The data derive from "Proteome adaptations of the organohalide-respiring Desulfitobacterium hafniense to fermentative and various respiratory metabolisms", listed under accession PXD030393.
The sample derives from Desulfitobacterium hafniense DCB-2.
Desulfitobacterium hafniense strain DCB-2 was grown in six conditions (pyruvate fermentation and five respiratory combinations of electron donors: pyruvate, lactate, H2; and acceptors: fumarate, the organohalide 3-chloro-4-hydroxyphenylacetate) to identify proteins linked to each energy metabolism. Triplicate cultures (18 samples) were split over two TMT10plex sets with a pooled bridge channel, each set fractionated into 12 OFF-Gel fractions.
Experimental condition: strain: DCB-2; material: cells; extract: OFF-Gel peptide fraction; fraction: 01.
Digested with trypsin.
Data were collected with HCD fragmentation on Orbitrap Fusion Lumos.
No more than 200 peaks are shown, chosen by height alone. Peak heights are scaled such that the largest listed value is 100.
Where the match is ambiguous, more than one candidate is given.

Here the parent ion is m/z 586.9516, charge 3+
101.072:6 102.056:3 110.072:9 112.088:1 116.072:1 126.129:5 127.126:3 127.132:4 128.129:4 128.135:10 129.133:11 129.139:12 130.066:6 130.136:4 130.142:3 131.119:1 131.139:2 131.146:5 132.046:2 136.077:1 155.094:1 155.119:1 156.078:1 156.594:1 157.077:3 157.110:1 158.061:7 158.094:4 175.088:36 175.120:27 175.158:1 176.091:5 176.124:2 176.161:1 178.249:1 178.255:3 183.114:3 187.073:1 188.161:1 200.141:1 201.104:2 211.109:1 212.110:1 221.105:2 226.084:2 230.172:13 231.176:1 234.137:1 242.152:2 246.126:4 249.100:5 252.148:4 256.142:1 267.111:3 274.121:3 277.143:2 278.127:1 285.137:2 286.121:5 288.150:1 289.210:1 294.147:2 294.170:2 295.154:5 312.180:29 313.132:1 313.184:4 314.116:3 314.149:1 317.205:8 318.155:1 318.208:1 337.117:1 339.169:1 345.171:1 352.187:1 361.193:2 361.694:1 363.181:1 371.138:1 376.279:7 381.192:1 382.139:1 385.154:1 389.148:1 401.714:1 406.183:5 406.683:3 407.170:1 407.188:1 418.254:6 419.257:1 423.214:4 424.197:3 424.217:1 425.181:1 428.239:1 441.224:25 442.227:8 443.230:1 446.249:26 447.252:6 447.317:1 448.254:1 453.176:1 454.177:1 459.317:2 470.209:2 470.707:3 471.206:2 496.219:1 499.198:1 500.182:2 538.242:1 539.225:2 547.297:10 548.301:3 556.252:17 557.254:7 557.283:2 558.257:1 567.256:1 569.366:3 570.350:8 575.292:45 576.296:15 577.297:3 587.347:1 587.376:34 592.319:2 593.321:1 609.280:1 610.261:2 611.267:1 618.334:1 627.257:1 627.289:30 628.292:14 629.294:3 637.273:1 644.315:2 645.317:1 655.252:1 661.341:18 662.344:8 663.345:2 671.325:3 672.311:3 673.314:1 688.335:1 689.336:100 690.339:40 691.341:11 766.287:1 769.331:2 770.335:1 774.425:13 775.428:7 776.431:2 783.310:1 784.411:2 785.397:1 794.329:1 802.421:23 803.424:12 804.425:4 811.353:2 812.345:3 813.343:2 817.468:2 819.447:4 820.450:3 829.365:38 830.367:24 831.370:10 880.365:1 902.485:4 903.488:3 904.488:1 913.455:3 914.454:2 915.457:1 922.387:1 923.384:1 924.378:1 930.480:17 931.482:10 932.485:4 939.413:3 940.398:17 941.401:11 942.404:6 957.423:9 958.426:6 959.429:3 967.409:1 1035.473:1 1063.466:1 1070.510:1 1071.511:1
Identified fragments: imm(Q) at 101.072 | imm(E) at 102.056 | imm(H) at 110.072 | imm(R-NH3) at 112.088 | tag reporter at 126.129 | tag reporter at 127.126 | tag reporter at 127.132 | tag reporter at 128.129 | tag reporter at 128.135 | tag reporter at 129.133 | tag reporter at 129.139 | tag reporter at 130.136 | tag reporter at 130.142 | tag reporter at 131.139 | tag reporter at 131.146 | y2++ at 156.594 | y1-H2O+ at 157.110 | y1-NH3+ at 158.094 | y1+ at 175.120 | y1+ isotope at 176.124 | int. AD at 187.073 | y3-H2O++ at 212.110 | tag ion at 230.172 | tag ion isotope at 231.176 | int. LQ at 242.152 | int. W(+15.99)A-CO at 246.126 | int. EH-H2O at 249.100 | int. EH at 267.111 | int. W(+15.99)A at 274.121 | a1+ at 289.210 | y2-H2O+ at 294.170 | y2-NH3+ at 295.154 | y2+ at 312.180 | y2+ isotope at 313.184 | y5++ at 314.149 | b1+ at 317.205 | b1+ isotope at 318.208 | int. DEH at 382.139 | int. W(+15.99)AD at 389.148 | y6-H2O++ at 406.183 | y6-H2O++ isotope at 406.683 | y6-H2O++ 2nd isotope at 407.188 | a2+ at 418.254 | a2+ isotope at 419.257 | y3-H2O+ at 423.214 | y3-NH3+ at 424.197 | y3-H2O+ isotope at 424.217 | b2-H2O+ at 428.239 | y3+ at 441.224 | y3+ isotope at 442.227 | y3+ 2nd isotope at 443.230 | b2+ at 446.249 | b2+ isotope at 447.252 | b2+ 2nd isotope at 448.254 | int. ADEH at 453.176 | y7-H2O++ at 470.209 | y7-NH3++ at 470.707 | y7-NH3++ isotope at 471.206 | y4-H2O+ at 538.242 | y4-NH3+ at 539.225 | a3+ at 547.297 | a3+ isotope at 548.301 | y4+ at 556.252 | y4+ isotope at 557.254 | b3-H2O+ at 557.283 | y4+ 2nd isotope at 558.257 | b3+ at 575.292 | b3+ isotope at 576.296 | b3+ 2nd isotope at 577.297 | y5-H2O+ at 609.280 | y5-NH3+ at 610.261 | y5-NH3+ isotope at 611.267 | y5+ at 627.289 | y5+ isotope at 628.292 | y5+ 2nd isotope at 629.294 | a4+ at 661.341 | a4+ isotope at 662.344 | a4+ 2nd isotope at 663.345 | b4-H2O+ at 671.325 | b4-NH3+ at 672.311 | b4-NH3+ isotope at 673.314 | b4+ at 689.336 | b4+ isotope at 690.339 | b4+ 2nd isotope at 691.341 | a5+ at 774.425 | a5+ isotope at 775.428 | a5+ 2nd isotope at 776.431 | b5-H2O+ at 784.411 | b5-NH3+ at 785.397 | b5+ at 802.421 | b5+ isotope at 803.424 | b5+ 2nd isotope at 804.425 | y6-H2O+ at 811.353 | y6-NH3+ at 812.345 | y6-NH3+ isotope at 813.343 | y6+ at 829.365 | y6+ isotope at 830.367 | y6+ 2nd isotope at 831.370 | a6+ at 902.485 | a6+ isotope at 903.488 | a6+ 2nd isotope at 904.488 | b6-NH3+ at 913.455 | b6-NH3+ isotope at 914.454 | b6-NH3+ 2nd isotope at 915.457 | b6+ at 930.480 | b6+ isotope at 931.482 | b6+ 2nd isotope at 932.485 | y7-H2O+ at 939.413 | y7-NH3+ at 940.398 | y7-NH3+ isotope at 941.401 | y7-NH3+ 2nd isotope at 942.404 | y7+ at 957.423 | y7+ isotope at 958.426 | y7+ 2nd isotope at 959.429 | y8+ at 1070.510 | y8+ isotope at 1071.511
Interpretation: (+229.16)-SEENLQW(+15.99)ADEHR, 90%
Modified residues: a TMT 6/10/11-plex tag on the N-terminus and oxidation on W7 | Intensity explained: 80% | Cleavages seen: 11 of 11 | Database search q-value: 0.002 | From protein: Rubrerythrin (Dhaf_4567, B8FWS0) | Residues: 36-47 | Species: Desulfitobacterium hafniense | Stretches of unproven order: none